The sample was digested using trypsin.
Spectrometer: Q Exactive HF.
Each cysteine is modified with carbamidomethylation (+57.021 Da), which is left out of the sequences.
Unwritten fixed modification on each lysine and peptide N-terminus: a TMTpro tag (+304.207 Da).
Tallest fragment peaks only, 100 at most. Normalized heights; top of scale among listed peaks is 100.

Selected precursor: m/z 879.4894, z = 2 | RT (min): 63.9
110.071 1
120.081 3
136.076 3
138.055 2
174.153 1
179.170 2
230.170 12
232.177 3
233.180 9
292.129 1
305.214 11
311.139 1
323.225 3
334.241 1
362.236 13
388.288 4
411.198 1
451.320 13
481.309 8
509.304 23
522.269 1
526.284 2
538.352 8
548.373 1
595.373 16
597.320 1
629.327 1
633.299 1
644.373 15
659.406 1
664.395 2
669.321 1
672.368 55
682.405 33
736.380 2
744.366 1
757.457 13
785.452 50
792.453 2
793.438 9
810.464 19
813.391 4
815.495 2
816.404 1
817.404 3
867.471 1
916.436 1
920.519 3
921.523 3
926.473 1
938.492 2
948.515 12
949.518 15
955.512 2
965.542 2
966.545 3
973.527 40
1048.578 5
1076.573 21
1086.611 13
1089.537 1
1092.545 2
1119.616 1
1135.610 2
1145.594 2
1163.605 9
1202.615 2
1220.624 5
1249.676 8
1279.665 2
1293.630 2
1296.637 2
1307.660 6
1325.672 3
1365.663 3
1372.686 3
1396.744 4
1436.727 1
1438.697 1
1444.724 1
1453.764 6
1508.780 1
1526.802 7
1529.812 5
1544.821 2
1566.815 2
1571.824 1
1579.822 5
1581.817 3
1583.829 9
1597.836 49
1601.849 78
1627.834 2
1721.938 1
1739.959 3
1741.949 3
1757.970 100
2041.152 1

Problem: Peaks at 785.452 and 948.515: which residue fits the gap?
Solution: The spacing comes out at 163.063. That corresponds to tyrosine (Y), residue mass 163.063.

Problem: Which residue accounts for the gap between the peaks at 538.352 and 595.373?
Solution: With a residue mass of 57.021, glycine (G) matches the gap of 57.021.

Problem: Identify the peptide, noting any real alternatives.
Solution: GFYIYQSGSK
Assignment confidence: 99%

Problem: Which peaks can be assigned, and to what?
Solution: 1757.97 -> precursor, 672.37 -> b3, 785.45 -> b4, 973.53 -> y6, 682.41 -> y4, 509.30 -> b2, 1076.57 -> b6, 810.46 -> y5, 595.37 -> y3, 644.37 -> a3, 1086.61 -> y7, 757.46 -> a4, 451.32 -> y1, 362.24 -> b1, 948.52 -> b5, 305.21 -> whole tag, 793.44 -> y5-17, 1163.61 -> b7, 1249.68 -> y8, 481.31 -> a2, 538.35 -> y2, 1307.66 -> b9, 1048.58 -> a6, 1220.62 -> b8, 1396.74 -> y9, 921.52 -> a5 13C, 136.08 -> imm Y, 920.52 -> a5, 120.08 -> imm F, 955.51 -> y6-18, 1279.67 -> a9, 792.45 -> y5-18, 1135.61 -> a7, 1145.59 -> b7-18, 664.40 -> y4-18, 1202.62 -> b8-18, 292.13 -> int(YQ), 311.14 -> int(FY), 334.24 -> a1

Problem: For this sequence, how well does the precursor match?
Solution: By calculation the m/z is 879.4895, which means an error of -0.2 ppm.

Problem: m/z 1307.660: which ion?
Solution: m/z 1307.660 corresponds to b9, i.e. the first 9 residues (GFYIYQSGS), charge 1+.